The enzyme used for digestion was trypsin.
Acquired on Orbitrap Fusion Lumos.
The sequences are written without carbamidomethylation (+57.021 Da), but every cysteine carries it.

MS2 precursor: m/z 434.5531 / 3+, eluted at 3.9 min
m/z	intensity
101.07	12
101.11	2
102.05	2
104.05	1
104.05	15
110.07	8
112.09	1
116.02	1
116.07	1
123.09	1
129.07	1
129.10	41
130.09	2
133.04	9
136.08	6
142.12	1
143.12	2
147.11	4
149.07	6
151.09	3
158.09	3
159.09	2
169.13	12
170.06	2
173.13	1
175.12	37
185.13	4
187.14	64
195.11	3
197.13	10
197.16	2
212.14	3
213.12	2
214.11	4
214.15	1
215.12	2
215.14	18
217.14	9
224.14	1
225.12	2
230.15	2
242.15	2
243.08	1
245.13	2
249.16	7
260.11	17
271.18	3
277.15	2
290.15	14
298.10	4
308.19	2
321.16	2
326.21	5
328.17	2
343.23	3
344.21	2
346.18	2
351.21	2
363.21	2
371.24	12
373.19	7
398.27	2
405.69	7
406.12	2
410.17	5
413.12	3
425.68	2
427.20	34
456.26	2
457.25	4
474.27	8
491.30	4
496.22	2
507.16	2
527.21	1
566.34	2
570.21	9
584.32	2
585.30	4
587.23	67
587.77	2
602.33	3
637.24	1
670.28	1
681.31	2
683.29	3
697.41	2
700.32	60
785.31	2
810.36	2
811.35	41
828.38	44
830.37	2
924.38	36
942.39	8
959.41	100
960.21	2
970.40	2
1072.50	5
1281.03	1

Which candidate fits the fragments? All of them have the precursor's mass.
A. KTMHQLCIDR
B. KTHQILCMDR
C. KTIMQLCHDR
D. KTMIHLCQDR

Chosen: C (KTIMQLCHDR). b and y ions that find a matching peak: 4 for A, 4 for B, 13 for C and 6 for D.

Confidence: near certain, 99%
Annotated peaks: 101.07 = immonium Q, 101.11 = a(1), 104.05 = immonium M, 110.07 = immonium H, 112.09 = immonium R-NH3, 133.04 = immonium C(cam), 158.09 = y(1)-NH3, 175.12 = y(1), 187.14 = int(TI-CO), 197.13 = int(TI-H2O), 212.14 = b(2)-H2O, 213.12 = b(2)-NH3, 214.11 = y(3)++, 214.15 = int(QL-CO), 215.14 = int(TI), 217.14 = int(IM-CO), 230.15 = b(2), 242.15 = int(QL), 245.13 = int(IM), 260.11 = int(MQ), 290.15 = y(2), 298.10 = int(CH), 326.21 = b(3)-NH3, 328.17 = int(TIM-H2O), 343.23 = b(3), 346.18 = int(TIM), 373.19 = int(IMQ), 405.69 = y(6)-H2O++, 410.17 = y(3)-NH3, 413.12 = int(CHD), 427.20 = y(3), 456.26 = b(4)-H2O, 457.25 = b(4)-NH3, 474.27 = b(4), 570.21 = y(4)-NH3, 584.32 = b(5)-H2O, 585.30 = b(5)-NH3, 587.23 = y(4), 602.33 = b(5), 683.29 = y(5)-NH3, 697.41 = b(6)-H2O, 700.32 = y(5), 810.36 = y(6)-H2O, 811.35 = y(6)-NH3, 828.38 = y(6), 942.39 = y(7)-NH3, 959.41 = y(7), 1072.50 = y(8)